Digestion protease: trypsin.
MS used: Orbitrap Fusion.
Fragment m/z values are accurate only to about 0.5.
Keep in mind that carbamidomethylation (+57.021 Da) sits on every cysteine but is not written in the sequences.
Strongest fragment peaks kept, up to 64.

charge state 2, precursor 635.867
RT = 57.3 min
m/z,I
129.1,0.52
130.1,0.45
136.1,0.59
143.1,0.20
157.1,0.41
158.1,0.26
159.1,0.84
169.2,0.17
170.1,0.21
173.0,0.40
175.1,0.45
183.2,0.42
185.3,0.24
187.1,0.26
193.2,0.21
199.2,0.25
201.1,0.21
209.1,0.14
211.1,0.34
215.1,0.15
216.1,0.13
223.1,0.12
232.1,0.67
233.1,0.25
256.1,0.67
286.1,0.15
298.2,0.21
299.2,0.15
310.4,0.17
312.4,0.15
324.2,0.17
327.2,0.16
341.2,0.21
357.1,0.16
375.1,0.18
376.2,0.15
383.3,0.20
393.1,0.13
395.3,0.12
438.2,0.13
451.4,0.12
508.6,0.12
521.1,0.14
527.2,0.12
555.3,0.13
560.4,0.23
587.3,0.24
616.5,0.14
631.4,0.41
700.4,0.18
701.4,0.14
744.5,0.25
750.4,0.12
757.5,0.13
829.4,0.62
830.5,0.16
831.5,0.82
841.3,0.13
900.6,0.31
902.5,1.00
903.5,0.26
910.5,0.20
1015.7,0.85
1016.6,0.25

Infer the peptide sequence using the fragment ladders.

Converting the precursor at m/z 635.867 (2+) to neutral mass gives 1269.719 Da.

y series, read from the C-terminus, starting from water plus a proton (19.018):
y1 175.1: +156.1 = R
y ion 560.4: +385.3 = unidentified residues
y ion 631.4: +71.0 = A
y ion 744.5: +113.1 = L/I
y ion 831.5: +87.0 = S
y ion 902.5: +71.0 = A
y ion 1015.7: +113.2 = L/I
What is left from the last y ion to MH+: 255.0 = tentatively R + V, order unknown

b series from the N-terminal end, starting value H+ (1.007):
b2 143.1: +142.1 = possibly A + A
b3 256.1: +113.0 = L/I
b ion 527.2: +271.1 = tentatively D + R, order unknown

What the steps support is {142.1}LLASLA{385.3}R; they leave the rest open. L = Leu or Ile.

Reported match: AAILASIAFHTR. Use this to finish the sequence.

The gap of 142.1 is AA, calculated 142.074.
The gap of 385.3 is FHT, calculated 385.175.
Its calculated mass is 1269.719 Da, and the precursor gives 1269.719.

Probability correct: 0.99
Ion assignments: 175.1 -> y1 | 560.4 -> y4 | 631.4 -> y5 | 744.5 -> y6 | 831.5 -> y7 | 902.5 -> y8 | 1015.7 -> y9 | 508.6 -> y9^2 | 143.1 -> b2 | 256.1 -> b3 | 527.2 -> b6 | 157.1 -> y1-H2O | 395.3 -> y3-H2O | 903.5 -> y8 13C | 1016.6 -> y9 13C